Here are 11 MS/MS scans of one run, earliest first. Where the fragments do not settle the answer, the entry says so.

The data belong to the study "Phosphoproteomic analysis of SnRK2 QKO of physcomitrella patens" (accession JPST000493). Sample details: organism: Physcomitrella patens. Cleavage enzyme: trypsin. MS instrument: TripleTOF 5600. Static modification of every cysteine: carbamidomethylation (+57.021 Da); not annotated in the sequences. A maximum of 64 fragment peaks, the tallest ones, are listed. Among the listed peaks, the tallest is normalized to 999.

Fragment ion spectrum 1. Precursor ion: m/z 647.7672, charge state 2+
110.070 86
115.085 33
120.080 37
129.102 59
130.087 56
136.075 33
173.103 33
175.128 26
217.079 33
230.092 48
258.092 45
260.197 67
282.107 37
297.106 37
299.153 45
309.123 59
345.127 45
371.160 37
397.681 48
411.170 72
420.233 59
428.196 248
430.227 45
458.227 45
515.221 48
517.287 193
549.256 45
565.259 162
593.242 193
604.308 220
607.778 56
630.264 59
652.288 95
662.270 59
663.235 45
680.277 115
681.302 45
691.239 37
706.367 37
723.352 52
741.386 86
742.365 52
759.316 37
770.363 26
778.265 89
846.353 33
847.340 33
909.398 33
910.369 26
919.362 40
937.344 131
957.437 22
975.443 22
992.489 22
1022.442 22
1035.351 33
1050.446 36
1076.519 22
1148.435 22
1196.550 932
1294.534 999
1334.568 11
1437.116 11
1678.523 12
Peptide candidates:
#1 [Gln->pyro-Glu]-QQS[Phospho]FHSPCIK | confident
Calculated mass: 1293.5213 Da
Peak annotations:
  517.287 y4
  778.265 b6
  741.386 y6
  260.197 y2
  420.233 y3
  309.123 b3-H3PO4
  130.087 y1-NH3
  345.127 int(SPC)
  663.235 a5
  120.080 immonium F
  691.239 b5
  1035.351 b8
  1148.435 b9

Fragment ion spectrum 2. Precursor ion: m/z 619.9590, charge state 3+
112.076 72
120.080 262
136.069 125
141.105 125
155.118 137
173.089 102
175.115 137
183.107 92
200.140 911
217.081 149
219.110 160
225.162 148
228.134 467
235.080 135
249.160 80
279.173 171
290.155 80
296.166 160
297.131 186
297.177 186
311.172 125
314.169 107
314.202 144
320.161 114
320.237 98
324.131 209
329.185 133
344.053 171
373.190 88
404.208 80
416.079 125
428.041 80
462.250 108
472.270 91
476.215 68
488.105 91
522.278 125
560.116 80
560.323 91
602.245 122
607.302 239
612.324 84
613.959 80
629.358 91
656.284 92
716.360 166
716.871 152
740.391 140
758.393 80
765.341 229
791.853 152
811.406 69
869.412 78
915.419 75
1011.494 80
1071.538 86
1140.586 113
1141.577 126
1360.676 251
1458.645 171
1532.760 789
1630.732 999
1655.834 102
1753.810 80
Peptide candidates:
#1 NITAFAANAEQS[Phospho]ATGRR | fairly confident
Calculated mass: 1856.8530 Da
Peak annotations:
  1630.732 y15
  200.140 a2
  1532.760 y15-H3PO4
  228.134 b2
  120.080 immonium F
  1360.676 y13-H3PO4
  607.302 y12-H3PO4^2
  765.341 y14^2
  1458.645 y13
  716.360 y14-H3PO4^2
  219.110 int(AF)
  329.185 b3
  311.172 b3-H2O
  320.161 int(TAF)
  656.284 y12^2
  560.323 y5
  1071.538 y10-H3PO4
  613.959 p-H2O^3

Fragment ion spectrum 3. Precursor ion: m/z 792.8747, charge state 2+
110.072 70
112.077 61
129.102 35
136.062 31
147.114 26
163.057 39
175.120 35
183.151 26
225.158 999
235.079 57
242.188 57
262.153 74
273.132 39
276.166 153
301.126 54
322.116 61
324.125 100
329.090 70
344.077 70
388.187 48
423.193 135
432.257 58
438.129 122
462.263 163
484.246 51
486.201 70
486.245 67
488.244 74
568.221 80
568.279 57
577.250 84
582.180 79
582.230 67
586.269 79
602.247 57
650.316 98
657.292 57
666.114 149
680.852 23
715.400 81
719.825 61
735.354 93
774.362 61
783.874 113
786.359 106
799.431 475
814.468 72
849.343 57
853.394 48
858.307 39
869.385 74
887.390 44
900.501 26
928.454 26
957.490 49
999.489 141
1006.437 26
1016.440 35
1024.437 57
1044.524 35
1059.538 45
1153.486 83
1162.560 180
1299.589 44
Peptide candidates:
#1 DGLHYAETHEWVK | confident
Calculated mass: 1583.7369 Da
Peak annotations:
  1162.560 y9
  999.489 y8
  423.193 b4
  783.874 p-H2O^2
  650.316 y10^2
  735.354 y12^2
  577.250 b10^2
  1153.486 b10
  586.269 b5
  869.385 b8-H2O
  110.072 immonium H
  719.825 b12^2
  432.257 y3
  657.292 b6
  1024.437 b9
  887.390 b8
  1299.589 y10
  129.102 y1-H2O
  928.454 y7
  147.114 y1
  1006.437 b9-H2O

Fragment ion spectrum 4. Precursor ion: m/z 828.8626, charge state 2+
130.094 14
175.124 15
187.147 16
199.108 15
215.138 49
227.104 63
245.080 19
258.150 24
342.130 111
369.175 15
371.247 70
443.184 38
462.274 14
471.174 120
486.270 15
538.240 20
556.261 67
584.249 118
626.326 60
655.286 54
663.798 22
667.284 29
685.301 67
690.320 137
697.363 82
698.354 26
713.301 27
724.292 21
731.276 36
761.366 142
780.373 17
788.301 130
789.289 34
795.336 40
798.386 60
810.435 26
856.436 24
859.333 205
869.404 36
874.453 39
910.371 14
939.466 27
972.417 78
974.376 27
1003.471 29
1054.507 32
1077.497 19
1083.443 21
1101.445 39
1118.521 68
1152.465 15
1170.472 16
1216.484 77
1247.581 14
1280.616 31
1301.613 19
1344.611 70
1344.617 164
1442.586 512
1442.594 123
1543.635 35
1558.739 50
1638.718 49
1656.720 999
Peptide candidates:
#1 ITPEDEIAGM[Oxidation]DLT[Phospho]R | confident
Calculated mass: 1655.7114 Da
Peak annotations:
  1656.720 p
  1442.586 y12
  859.333 y7
  761.366 y7-H3PO4
  690.320 y6-H3PO4
  788.301 y6
  471.174 int(PEDE)
  584.249 y4
  342.130 int(PED)
  972.417 y8
  1216.484 y10
  1344.611 y12-H3PO4
  1118.521 y10-H3PO4
  685.301 b6
  556.261 b5
  798.386 b7
  215.138 b2
  795.336 y7-CH4SO
  874.453 y8-H3PO4
  1101.445 y9
  731.276 y5
  1543.635 y13
  667.284 b6-H2O
  1003.471 y9-H3PO4
  1083.443 y9-H2O
  780.373 b7-H2O
  187.147 a2
  199.108 int(TP)
  486.270 y4-H3PO4

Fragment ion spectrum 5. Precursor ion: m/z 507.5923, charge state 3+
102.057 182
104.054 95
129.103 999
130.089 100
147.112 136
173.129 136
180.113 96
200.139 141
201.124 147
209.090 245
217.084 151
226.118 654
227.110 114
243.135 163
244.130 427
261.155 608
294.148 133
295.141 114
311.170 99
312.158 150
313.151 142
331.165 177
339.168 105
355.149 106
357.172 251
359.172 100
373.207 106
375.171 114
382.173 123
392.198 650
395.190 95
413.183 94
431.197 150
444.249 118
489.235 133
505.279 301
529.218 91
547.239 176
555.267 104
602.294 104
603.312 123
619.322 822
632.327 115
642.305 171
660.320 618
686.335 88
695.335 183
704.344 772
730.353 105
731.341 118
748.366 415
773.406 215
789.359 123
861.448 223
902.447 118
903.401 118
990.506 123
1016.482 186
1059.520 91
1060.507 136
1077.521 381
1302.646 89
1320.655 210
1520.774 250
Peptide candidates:
#1 LSDKSELENLMNK | confident
Calculated mass: 1519.7552 Da
Peak annotations:
  129.103 y1-H2O
  619.322 y5
  704.344 y12^2
  392.198 y3
  660.320 b6
  261.155 y2
  244.130 y2-NH3
  748.366 y6
  1077.521 y9
  505.279 y4
  861.448 y7
  773.406 b7
  1320.655 y11
  1016.482 b9
  695.335 y12-H2O^2
  642.305 b6-H2O
  243.135 int(EL)
  217.084 int(SE)
  201.124 b2
  173.129 a2
  147.112 y1
  1060.507 y9-NH3
  990.506 y8
  603.312 y10^2
  731.341 y6-NH3
  444.249 b4
  902.447 b8
  632.327 a6
  375.171 y3-NH3
  730.353 y6-H2O
  602.294 y5-NH3
  130.089 y1-NH3
  359.172 int(NLM)
  104.054 immonium M
  1059.520 y9-H2O
  1302.646 y11-H2O

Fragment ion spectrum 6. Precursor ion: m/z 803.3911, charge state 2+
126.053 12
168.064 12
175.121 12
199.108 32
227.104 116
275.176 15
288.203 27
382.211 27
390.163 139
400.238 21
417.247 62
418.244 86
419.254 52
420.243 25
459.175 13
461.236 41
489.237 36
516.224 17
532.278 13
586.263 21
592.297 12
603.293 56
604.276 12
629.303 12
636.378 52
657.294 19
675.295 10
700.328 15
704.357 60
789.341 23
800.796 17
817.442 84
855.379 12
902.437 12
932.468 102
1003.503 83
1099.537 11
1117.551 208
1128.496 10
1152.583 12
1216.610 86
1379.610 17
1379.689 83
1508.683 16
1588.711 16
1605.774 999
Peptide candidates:
#1 AHS[Phospho]LGSRLSEAELR | tentative
#2 AHSLGS[Phospho]RLSEAELR | doubtful
These differ only in where the modification sits.
Peak annotations (top candidate):
  1605.774 p
  817.442 y7
  417.247 y3
  704.357 y6
  288.203 y2
  789.341 b7
  586.263 b11-H2O^2
  175.121 y1

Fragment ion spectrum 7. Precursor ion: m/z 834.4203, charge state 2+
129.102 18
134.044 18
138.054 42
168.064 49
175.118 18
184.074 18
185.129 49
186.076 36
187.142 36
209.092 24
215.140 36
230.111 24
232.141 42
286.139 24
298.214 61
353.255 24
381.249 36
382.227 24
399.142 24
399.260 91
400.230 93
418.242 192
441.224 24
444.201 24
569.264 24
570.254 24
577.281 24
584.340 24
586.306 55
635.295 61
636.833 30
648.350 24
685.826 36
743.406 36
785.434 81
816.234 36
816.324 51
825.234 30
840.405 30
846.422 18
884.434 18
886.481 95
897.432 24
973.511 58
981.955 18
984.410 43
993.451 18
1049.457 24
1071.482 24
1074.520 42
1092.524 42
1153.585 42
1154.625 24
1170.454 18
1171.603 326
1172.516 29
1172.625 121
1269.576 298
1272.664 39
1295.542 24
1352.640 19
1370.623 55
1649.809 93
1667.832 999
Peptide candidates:
#1 LALTPTSSGASLGLS[Phospho]GR | fairly confident
#2 LALTPTSSGAS[Phospho]LGLSGR | doubtful
These differ only in where the modification sits.
Calculated mass: 1666.8291 Da
Peak annotations (top candidate):
  1667.832 p
  1171.603 y13-H3PO4
  1269.576 y13
  886.481 y10-H3PO4
  400.230 y9-H3PO4^2
  399.260 b4
  785.434 p-H3PO4^2
  298.214 b3
  635.295 y13^2
  973.511 y11-H3PO4
  586.306 y13-H3PO4^2
  1370.623 y14
  185.129 b2
  232.141 y2
  1272.664 y14-H3PO4
  215.140 int(LT)
  381.249 b4-H2O
  685.826 y14^2
  840.405 y8
  636.833 y14-H3PO4^2
  1172.516 y12
  286.139 int(PTS)
  399.142 y3
  584.340 y6-H3PO4
  897.432 y9
  1071.482 y11
  1352.640 y14-H2O
  175.118 y1

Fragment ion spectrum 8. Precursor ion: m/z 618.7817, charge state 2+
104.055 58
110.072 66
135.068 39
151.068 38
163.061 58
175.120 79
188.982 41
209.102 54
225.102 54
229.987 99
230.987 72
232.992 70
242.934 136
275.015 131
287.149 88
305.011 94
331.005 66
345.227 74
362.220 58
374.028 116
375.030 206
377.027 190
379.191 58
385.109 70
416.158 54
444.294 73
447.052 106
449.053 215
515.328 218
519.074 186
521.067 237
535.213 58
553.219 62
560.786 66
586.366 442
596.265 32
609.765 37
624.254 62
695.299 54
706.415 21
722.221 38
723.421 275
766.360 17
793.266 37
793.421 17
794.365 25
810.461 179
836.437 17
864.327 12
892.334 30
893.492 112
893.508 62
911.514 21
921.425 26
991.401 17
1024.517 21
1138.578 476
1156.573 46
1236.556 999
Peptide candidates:
#1 GGMT[Phospho]SHAAVVAR | fairly confident
Calculated mass: 1235.5482 Da
Peak annotations:
  1236.556 p
  586.366 y6
  723.421 y7
  515.328 y5
  810.461 y8
  893.492 y9-H3PO4
  175.120 y1
  345.227 y3
  444.294 y4
  110.072 immonium H
  553.219 b6-H3PO4
  624.254 b7-H3PO4
  104.055 immonium M
  362.220 y7^2
  416.158 b5-H3PO4
  695.299 b8-H3PO4
  722.221 b7
  793.266 b8
  609.765 p-H2O^2
  892.334 b9
  794.365 b9-H3PO4
  1024.517 y10-H3PO4
  793.421 y8-NH3
  991.401 b10

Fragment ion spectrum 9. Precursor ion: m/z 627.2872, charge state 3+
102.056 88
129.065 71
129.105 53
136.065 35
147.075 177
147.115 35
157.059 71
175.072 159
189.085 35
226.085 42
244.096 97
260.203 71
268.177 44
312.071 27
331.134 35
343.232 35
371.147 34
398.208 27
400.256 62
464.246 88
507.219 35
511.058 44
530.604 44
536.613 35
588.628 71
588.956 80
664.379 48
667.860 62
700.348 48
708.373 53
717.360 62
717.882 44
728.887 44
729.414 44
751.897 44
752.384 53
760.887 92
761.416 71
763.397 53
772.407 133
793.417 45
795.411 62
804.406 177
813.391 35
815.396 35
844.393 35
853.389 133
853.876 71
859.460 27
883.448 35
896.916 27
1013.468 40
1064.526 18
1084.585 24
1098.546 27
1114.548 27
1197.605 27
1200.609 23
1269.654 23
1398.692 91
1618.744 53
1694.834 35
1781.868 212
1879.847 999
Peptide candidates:
#1 SSSSS[Phospho]SARKEESLGM[Oxidation]LK | doubtful
#2 SSSS[Phospho]SSARKEESLGM[Oxidation]LK | doubtful
#3 SSSSSS[Phospho]ARKEESLGM[Oxidation]LK | doubtful
These differ only in where the modification sits.
Peak annotations (top candidate):
  1879.847 p
  147.075 a2
  804.406 y15-H3PO4^2
  175.072 b2
  853.389 y15^2
  244.096 b3-H2O
  760.887 y14-H3PO4^2
  102.056 immonium E
  464.246 y4
  157.059 b2-H2O
  400.256 y4-CH4SO
  1618.744 y14
  664.379 y6
  793.417 y7
  729.414 y7-CH4SO
  147.115 y1
  844.393 y15-H2O^2
  1694.834 y16-H3PO4
  896.916 y16^2

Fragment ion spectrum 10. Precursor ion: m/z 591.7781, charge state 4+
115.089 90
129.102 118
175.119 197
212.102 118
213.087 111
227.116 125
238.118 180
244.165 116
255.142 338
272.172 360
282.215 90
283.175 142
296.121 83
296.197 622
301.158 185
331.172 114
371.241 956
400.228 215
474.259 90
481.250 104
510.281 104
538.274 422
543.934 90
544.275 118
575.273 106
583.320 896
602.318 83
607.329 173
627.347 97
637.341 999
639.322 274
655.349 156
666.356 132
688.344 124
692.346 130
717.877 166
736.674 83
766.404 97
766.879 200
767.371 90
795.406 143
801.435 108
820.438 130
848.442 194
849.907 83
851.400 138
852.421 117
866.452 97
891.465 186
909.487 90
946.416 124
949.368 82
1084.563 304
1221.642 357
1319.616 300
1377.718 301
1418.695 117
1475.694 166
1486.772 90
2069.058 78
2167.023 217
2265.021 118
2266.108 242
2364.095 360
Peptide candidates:
#1 VGSRPGT[Phospho]PGGVSSRPQT[Phospho]PDVPR | tentative
#2 VGSRPGT[Phospho]PGGVSS[Phospho]RPQTPDVPR | doubtful
#3 VGSRPGT[Phospho]PGGVS[Phospho]SRPQTPDVPR | doubtful
These differ only in where the modification sits.
Peak annotations (top candidate):
  637.341 b7-H3PO4
  371.241 y3
  583.320 y5
  2364.095 p
  272.172 y2
  1221.642 y11-H3PO4
  255.142 y2-NH3
  1377.718 y13-H3PO4
  1319.616 y11
  2167.023 y21-H3PO4
  400.228 b4
  766.879 y14^2
  175.119 y1
  848.442 b10-H3PO4
  891.465 y8-H3PO4
  717.877 y14-H3PO4^2
  1475.694 y13
  666.356 y6-H3PO4
  946.416 b10
  212.102 int(PGG)
  129.102 a2
  2265.021 y21
  1418.695 y12
  331.172 int(SSR)
  213.087 int(PD)
  766.404 y15-H3PO4^2
  474.259 b11-H3PO4^2
  543.934 y15^3
  736.674 y20^3

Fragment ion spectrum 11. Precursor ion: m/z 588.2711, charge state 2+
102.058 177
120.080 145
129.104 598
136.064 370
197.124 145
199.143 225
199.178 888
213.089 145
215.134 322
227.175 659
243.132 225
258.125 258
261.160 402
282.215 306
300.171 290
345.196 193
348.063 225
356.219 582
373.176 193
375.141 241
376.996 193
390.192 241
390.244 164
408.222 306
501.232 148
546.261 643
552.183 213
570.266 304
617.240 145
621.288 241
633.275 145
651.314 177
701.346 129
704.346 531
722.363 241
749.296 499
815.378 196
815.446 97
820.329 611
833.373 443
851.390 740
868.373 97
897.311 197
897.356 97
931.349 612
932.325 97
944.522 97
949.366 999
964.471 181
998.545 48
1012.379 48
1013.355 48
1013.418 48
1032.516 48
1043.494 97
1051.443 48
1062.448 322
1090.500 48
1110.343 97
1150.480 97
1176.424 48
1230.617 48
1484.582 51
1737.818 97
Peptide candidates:
#1 ILEASS[Phospho]SFKGG | doubtful
#2 ILEASSS[Phospho]FKGG | doubtful
#3 ILEAS[Phospho]SSFKGG | doubtful
These differ only in where the modification sits.
Peak annotations (top candidate):
  949.366 y9
  199.178 a2
  851.390 y9-H3PO4
  227.175 b2
  931.349 y9-H2O
  820.329 y8
  356.219 b3
  749.296 y7
  261.160 y3
  1062.448 y10
  408.222 y4
  375.141 y7^2
  243.132 int(LE)
  964.471 y10-H3PO4
  651.314 y7-H3PO4
  120.080 immonium F
  932.325 y9-NH3
  1043.494 b9